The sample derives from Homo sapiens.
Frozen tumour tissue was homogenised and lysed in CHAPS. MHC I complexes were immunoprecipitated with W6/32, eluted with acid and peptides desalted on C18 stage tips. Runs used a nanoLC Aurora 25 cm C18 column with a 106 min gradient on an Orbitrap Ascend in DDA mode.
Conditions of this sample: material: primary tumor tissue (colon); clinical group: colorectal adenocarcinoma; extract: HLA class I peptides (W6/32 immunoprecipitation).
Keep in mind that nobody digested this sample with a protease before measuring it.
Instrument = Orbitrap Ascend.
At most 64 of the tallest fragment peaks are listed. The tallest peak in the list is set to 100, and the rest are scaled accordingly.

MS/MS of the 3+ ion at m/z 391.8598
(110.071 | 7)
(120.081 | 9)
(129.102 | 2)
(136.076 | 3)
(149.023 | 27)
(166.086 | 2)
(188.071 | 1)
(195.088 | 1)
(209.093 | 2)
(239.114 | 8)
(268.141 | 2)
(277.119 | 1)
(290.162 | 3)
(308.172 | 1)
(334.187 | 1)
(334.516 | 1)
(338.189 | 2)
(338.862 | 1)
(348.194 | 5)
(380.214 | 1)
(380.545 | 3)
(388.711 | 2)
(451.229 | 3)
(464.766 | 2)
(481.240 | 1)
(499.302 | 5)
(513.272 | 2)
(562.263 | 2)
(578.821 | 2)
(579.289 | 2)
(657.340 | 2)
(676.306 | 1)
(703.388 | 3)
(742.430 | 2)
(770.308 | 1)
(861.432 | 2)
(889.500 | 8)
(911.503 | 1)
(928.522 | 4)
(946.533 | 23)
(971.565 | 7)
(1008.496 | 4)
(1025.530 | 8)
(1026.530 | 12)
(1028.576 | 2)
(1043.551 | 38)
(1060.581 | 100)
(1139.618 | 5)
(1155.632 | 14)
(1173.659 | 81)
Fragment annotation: y1+ +F 166.086; y3+ +RE 451.229; y4+ +Q 579.289; b2+ +HT 239.114; b4+ +LE 481.240; y2-H2O+ 277.119; y4-NH3+ 562.263; y5-NH3+ 676.306; b3-H2O+ 334.187; b7-H2O+ 861.432; H immonium 110.071; F immonium 120.081
Top candidate: HTLENQREF [90%]
Calculated mass: 1172.5574 Da
Bonds covered: 5 of 8
Residues whose order the peaks leave open: H1-T2, L3-E4, R7-E8